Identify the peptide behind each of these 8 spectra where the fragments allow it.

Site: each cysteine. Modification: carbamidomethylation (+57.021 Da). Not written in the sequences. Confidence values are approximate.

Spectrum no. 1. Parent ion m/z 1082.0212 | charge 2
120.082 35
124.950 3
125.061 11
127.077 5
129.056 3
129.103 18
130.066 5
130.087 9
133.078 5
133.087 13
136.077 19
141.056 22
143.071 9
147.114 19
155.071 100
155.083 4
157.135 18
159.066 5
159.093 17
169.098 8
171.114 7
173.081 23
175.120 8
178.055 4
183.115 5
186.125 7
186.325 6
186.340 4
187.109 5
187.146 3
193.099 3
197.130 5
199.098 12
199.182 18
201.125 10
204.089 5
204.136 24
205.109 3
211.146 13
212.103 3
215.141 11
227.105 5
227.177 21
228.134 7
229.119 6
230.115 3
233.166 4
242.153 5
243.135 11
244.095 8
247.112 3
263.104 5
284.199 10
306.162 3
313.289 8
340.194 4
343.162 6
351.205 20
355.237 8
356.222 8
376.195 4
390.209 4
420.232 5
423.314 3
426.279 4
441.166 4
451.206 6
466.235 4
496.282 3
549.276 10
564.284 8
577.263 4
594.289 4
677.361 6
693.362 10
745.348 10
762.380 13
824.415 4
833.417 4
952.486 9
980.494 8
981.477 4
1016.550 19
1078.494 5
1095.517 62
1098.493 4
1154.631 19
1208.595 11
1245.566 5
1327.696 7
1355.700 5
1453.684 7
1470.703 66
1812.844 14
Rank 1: RSELFEAFDLFDVQDFGK 99%
Error: -1.9 ppm
Protein's organism: Homo sapiens
Neutral mass: 2162.028 Da
Ion assignments: imm F (120.082), y1-H2O (129.103), y1-NH3 (130.087), y1 (147.114), y2-H2O (186.125), y2-NH3 (187.109), y2 (204.136), internal DVQ (343.162), y3 (351.205), y4 (466.235), y5-NH3 (577.263), y5 (594.289), y6 (693.362), b6-NH3 (745.348), b6 (762.380), b7 (833.417), b8 (980.494), b9-NH3 (1078.494), b9 (1095.517), b10 (1208.595), b12-NH3 (1453.684), b12 (1470.703), b15 (1812.844)

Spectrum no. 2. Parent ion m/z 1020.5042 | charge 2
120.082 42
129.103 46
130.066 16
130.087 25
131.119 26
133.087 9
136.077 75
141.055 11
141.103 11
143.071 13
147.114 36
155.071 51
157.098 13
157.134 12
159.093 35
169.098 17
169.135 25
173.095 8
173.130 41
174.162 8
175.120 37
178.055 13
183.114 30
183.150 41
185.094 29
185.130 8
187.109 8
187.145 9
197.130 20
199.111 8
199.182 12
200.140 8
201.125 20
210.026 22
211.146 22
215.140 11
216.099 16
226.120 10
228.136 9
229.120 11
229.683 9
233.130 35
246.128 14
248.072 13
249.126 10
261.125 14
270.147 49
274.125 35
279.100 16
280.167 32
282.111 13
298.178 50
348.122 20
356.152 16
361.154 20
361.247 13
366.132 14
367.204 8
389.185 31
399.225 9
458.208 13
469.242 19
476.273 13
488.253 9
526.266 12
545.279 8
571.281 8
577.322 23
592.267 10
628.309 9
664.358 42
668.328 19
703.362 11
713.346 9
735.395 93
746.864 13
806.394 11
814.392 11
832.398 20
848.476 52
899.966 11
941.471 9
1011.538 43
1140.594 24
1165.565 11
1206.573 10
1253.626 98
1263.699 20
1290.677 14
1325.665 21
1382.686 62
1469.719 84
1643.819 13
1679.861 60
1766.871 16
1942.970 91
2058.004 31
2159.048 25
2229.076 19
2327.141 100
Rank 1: ICSPLSGANEYIASTDTLK 99%
Error: +2.8 ppm
Protein's organism: Homo sapiens
Neutral mass: 2038.994 Da
Ion assignments: y1-H2O (129.103), y1-NH3 (130.087), imm Y (136.077), y1 (147.114), internal SGA (216.099), a2 (246.128), b2 (274.125), internal SPL-H2O (280.167), internal SPL (298.178), b3 (361.154), y3 (361.247), b4 (458.208), y4 (476.273), y5 (577.322), y6 (664.358), y7 (735.395), y8 (848.476), y9 (1011.538), y10 (1140.594), y12 (1325.665), y13 (1382.686), y14 (1469.719), y16 (1679.861), y17 (1766.871)

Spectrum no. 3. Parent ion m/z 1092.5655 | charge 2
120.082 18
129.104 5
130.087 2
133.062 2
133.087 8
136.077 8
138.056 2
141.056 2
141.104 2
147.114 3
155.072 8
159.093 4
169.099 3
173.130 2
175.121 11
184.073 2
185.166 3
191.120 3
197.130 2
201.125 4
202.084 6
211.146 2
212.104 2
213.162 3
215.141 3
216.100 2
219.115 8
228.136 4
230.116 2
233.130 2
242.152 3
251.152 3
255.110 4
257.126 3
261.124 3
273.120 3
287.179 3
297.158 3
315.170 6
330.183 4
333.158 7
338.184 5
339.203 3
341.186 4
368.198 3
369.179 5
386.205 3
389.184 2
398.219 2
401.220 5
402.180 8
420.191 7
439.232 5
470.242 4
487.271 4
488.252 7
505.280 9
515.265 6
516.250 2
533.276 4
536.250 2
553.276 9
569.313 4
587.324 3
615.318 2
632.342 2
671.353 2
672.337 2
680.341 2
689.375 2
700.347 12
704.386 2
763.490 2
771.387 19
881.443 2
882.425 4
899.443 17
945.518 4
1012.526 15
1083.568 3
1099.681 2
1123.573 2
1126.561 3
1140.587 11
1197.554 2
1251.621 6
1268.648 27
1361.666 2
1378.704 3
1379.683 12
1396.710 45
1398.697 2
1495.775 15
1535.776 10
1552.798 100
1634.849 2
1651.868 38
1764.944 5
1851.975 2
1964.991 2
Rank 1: FANSLVGVQQQLQAFNTYR 99%
Error: +1.9 ppm
Protein's organism: Homo sapiens
Neutral mass: 2183.116 Da
Ion assignments: imm F (120.082), imm Y (136.077), internal SL-CO (173.130), y1 (175.121), internal NS-H2O (184.073), internal LV-CO (185.166), a2 (191.120), internal SL (201.125), internal NS (202.084), internal LV (213.162), internal NT (216.100), b2 (219.115), internal VQ (228.136), internal QL (242.152), internal ANS-H2O (255.110), internal QQ (257.126), internal ANS (273.120), internal NSL-H2O (297.158), internal NSL (315.170), b3 (333.158), y2 (338.184), internal ANSL (386.205), b4-H2O (402.180), b4 (420.191), y3 (439.232), a5 (505.280), b5-H2O (515.265), b5-NH3 (516.250), b5 (533.276), y4-NH3 (536.250), y4 (553.276), b6-NH3 (615.318), b6 (632.342), b7-H2O (671.353), b7-NH3 (672.337), b7 (689.375), y5 (700.347), y6 (771.387), y7-H2O (881.443), y7-NH3 (882.425), y7 (899.443), y8 (1012.526), parent-H2O^2+ (1083.568), y9-NH3 (1123.573), y9 (1140.587), y10-NH3 (1251.621), y10 (1268.648), y11-H2O (1378.704), y11-NH3 (1379.683), y11 (1396.710), y12 (1495.775), y13-NH3 (1535.776), y13 (1552.798), y14-NH3 (1634.849), y14 (1651.868), y15 (1764.944), y16 (1851.975)

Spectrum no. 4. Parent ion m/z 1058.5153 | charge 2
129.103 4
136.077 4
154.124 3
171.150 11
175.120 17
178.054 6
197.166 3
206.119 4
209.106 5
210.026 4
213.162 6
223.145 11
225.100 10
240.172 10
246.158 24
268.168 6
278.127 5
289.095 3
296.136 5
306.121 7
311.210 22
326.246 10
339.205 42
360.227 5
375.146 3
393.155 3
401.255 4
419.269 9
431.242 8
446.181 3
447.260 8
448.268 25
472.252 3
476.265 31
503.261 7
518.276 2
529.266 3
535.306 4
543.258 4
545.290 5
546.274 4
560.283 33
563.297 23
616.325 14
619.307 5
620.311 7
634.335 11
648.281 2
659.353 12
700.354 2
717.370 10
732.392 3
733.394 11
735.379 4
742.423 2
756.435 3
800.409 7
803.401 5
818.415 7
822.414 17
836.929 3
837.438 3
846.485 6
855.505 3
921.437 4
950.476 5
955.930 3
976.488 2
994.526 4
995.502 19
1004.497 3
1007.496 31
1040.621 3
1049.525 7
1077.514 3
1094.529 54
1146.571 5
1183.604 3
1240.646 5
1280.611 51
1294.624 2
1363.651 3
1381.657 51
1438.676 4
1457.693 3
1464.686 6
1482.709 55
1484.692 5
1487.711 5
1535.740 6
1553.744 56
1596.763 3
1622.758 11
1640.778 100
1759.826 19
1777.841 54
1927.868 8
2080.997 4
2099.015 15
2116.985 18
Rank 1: GIAPGDERQCLPSLDLSCK 20%; alternatively MHPRRPDGFDGLGYRGGAR at M+1 10%; alternatively GIPAGDERQCLPSLDLSCK 10%
Neutral mass: 2115.016 Da
Ion assignments (top candidate): y1-H2O (129.103), a4 (311.210), b4 (339.205), y6-H2O (717.370), y6 (735.379), y13^2+ (803.401), y7 (822.414), parent-H2O^2+ (1049.525), b12 (1294.624), b13-H2O (1363.651), b13 (1381.657), y15-H2O (1759.826), y15 (1777.841)

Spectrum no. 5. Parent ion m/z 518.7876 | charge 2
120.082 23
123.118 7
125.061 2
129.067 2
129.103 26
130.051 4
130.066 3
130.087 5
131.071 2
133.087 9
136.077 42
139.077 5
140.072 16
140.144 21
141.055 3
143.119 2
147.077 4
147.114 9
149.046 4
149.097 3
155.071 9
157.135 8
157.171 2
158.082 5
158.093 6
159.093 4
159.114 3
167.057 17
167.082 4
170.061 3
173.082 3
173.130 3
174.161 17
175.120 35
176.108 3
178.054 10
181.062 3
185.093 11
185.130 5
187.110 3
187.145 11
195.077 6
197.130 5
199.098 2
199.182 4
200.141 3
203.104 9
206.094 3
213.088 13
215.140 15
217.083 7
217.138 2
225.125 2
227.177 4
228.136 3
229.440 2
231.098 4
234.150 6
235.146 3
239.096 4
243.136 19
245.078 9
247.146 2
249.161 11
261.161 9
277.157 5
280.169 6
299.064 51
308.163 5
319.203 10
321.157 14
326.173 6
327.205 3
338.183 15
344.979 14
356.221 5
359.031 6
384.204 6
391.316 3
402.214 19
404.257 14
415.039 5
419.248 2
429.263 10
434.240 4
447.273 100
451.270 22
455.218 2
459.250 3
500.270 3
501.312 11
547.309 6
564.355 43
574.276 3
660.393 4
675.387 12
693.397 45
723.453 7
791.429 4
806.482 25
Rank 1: ETLELLYR 99%
Error: +0.6 ppm
Protein's organism: Homo sapiens
Neutral mass: 1035.561 Da
Ion assignments: imm Y (136.077), y1-NH3 (158.093), y1 (175.120), a2 (203.104), b2-H2O (213.088), b2 (231.098), y2-NH3 (321.157), b3-H2O (326.173), y2 (338.183), internal LEL (356.221), y3-NH3 (434.240), y3 (451.270), b4-H2O (455.218), y4 (564.355), y5-H2O (675.387), y5 (693.397), y6 (806.482)

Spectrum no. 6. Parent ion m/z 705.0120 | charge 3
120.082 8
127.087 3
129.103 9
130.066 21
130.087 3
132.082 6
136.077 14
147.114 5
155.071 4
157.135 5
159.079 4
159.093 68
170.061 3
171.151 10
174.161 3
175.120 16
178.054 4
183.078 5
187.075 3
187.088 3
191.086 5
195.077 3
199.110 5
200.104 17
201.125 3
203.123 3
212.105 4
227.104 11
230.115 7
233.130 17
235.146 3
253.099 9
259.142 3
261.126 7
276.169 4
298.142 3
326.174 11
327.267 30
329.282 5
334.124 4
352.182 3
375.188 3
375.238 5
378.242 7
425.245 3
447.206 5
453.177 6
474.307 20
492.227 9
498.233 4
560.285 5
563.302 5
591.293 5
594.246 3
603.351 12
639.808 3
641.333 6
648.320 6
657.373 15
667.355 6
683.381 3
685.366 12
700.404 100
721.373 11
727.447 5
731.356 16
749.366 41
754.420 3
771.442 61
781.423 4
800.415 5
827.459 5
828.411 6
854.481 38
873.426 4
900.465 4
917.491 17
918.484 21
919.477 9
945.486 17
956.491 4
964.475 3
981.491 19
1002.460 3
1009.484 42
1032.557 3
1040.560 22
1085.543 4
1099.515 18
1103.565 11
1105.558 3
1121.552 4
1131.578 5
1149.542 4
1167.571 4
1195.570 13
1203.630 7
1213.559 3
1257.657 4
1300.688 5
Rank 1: RSTM(ox)VGTPYWM(ox)APEVVTR 99%
Error: +0.4 ppm
Neutral mass: 2112.014 Da
Ion assignments: imm Y (136.077), internal GT (159.079), imm W (159.093), y1 (175.120), internal TP (199.110), internal VT (201.125), internal PE (227.104), internal PY-CO (233.130), y2-NH3 (259.142), internal PY (261.126), y2 (276.169), internal APE (298.142), internal PEV (326.174), internal WM(ox) (334.124), b7^2+ (375.188), y3 (375.238), internal PEVV (425.245), internal PYW (447.206), y4 (474.307), b4 (492.227), a5 (563.302), b5 (591.293), internal PYWM(ox) (594.246), y5 (603.351), b6 (648.320), y6-NH3 (683.381), b7-CH4SO (685.366), y6 (700.404), a7 (721.373), b7-H2O (731.356), b7 (749.366), y7-NH3 (754.420), y7 (771.442), b8-H2O (828.411), y8-CH4SO (854.481), y8-H2O (900.465), y8 (918.484), b9-CH4SO (945.486), a9 (981.491), b9 (1009.484), y9-CH4SO (1040.560), a10 (1167.571), b10 (1195.570), y10-CH4SO (1203.630)

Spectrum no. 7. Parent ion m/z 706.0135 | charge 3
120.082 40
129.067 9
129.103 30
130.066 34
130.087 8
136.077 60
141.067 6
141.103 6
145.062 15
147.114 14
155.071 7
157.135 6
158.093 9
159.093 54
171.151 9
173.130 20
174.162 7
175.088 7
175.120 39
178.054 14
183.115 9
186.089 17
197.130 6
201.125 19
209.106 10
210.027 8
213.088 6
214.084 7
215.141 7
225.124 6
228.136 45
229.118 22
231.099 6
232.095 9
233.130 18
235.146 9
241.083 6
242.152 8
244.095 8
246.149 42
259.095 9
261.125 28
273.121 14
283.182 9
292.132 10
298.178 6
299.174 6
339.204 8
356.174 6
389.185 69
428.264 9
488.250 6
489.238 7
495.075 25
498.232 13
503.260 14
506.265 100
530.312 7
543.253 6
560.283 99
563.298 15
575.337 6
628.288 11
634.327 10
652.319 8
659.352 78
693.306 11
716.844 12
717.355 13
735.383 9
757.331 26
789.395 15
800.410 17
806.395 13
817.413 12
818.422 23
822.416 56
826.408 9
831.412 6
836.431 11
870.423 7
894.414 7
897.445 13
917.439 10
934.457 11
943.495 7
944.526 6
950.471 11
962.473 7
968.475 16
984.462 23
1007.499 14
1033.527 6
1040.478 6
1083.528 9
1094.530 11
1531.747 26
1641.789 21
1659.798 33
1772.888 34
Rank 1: AHFSGQELNVVQIEENSSK 90%
Error: -2.2 ppm
Protein's organism: Homo sapiens
Neutral mass: 2115.019 Da
Ion assignments: imm F (120.082), y1-H2O (129.103), y1-NH3 (130.087), y1 (147.114), b2 (209.106), b3 (356.174), b6 (628.288), y6 (693.306), b7 (757.331), y14-NH3^2+ (800.410), y7 (806.395), b8 (870.423), y8 (934.457), b9 (984.462), y9 (1033.527), b10 (1083.528)

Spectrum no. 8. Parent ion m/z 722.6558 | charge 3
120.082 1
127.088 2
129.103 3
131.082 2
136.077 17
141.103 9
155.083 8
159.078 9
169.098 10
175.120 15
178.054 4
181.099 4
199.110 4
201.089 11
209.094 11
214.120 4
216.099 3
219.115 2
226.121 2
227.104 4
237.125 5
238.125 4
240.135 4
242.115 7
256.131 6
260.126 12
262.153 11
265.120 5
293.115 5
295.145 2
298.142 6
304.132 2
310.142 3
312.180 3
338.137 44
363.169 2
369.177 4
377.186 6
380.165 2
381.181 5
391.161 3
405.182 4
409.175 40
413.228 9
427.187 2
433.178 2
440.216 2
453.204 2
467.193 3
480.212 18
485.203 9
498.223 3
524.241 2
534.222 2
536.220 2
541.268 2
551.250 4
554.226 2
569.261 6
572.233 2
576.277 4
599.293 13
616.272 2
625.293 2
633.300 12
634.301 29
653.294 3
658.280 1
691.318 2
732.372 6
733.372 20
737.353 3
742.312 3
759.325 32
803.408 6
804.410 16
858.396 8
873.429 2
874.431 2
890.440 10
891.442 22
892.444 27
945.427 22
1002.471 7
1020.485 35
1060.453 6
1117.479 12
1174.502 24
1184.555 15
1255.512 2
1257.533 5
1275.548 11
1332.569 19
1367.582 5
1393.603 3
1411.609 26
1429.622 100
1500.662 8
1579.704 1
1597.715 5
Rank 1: EPEAAAPAPGTGGDSVCGETHR 99%
Error: +0.6 ppm
Protein's organism: Homo sapiens
Neutral mass: 2164.946 Da
Ion assignments: internal PG-CO (127.088), internal GT-CO (131.082), internal AP-CO (141.103), internal PG (155.083), internal GT (159.078), internal AP (169.098), y1 (175.120), a2 (199.110), internal EA (201.089), b2-H2O (209.094), internal AAA (214.120), internal GTG (216.099), internal APG (226.121), b2 (227.104), internal AAP (240.135), internal PGT (256.131), internal PEA (298.142), y2 (312.180), b3-H2O (338.137), internal PEAA (369.177), y6^2+ (380.165), b4-H2O (409.175), y3 (413.228), b4 (427.187), internal PEAAA (440.216), b5-H2O (480.212), internal PGTGGD (485.203), b5 (498.223), a6 (541.268), b6-H2O (551.250), b6 (569.261), y5 (599.293), y13-NH3^2+ (658.280), b8 (737.353), y6 (759.325), y7 (858.396), y8 (945.427), y9 (1060.453), y10 (1117.479), y11 (1174.502), y12-H2O (1257.533), y12 (1275.548), y13 (1332.569), y14-H2O (1411.609), y14 (1429.622), y15 (1500.662), y16-H2O (1579.704), y16 (1597.715)

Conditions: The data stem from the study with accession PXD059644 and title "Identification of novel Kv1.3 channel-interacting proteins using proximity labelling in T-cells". Source organism: Homo sapiens. Proteolytic enzyme: trypsin. Note that the instrument was Q Exactive. These are deconvoluted peaks, so an ion of higher charge, the precursor included, can appear at its 1+ m/z.